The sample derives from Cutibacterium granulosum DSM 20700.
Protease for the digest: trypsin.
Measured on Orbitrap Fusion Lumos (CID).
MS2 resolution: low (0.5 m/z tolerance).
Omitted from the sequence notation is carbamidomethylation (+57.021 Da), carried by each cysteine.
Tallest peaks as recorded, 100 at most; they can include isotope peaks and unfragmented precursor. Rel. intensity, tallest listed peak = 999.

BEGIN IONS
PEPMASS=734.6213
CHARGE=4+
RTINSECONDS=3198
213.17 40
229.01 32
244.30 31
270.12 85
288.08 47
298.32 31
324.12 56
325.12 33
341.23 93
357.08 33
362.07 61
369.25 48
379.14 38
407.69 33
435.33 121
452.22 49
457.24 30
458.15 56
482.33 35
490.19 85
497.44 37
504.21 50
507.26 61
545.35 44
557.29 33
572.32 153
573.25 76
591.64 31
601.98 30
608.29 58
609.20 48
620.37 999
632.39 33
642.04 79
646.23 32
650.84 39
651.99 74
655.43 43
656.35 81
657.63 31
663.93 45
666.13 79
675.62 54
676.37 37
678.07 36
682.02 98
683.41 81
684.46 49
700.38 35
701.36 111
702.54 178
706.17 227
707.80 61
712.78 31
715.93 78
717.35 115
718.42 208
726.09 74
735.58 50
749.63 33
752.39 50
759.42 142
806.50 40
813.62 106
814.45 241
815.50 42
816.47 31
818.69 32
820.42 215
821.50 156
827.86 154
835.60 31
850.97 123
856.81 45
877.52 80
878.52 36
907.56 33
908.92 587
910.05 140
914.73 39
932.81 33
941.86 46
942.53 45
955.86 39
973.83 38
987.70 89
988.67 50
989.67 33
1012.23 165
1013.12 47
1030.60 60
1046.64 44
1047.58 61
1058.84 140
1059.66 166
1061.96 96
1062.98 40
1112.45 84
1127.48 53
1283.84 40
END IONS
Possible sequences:
#1 LVGVQWHPEVHHSESGQDVLEHFLR (prob. 99%)
Molecular formula: C132H195N39O38
Monoisotopic mass: 2934.4525 Da
Precursor error: +1.2 ppm
Share of listed intensity explained: 30%
Bonds covered: 12 of 24
Order taken from the database: L1-V2, Q5-W6, P8-E9, V10-H11, H12-D18, F23-R25
Peak assignments:
mz,ion
213.17,b(2)
270.12,b(3)
341.23,a(4)
369.25,b(4)
435.33,y(3)
572.32,y(4)
573.25,y(4) isotope
683.41,b(6)
701.36,y(5)
814.45,y(6)
815.50,y(6) isotope
820.42,b(7)
827.86,y(14)²⁺
908.92,y(23)³⁺
1012.23,b(18)²⁺
1046.64,b(9)
1058.84,y(18)²⁺
1061.96,b(19)²⁺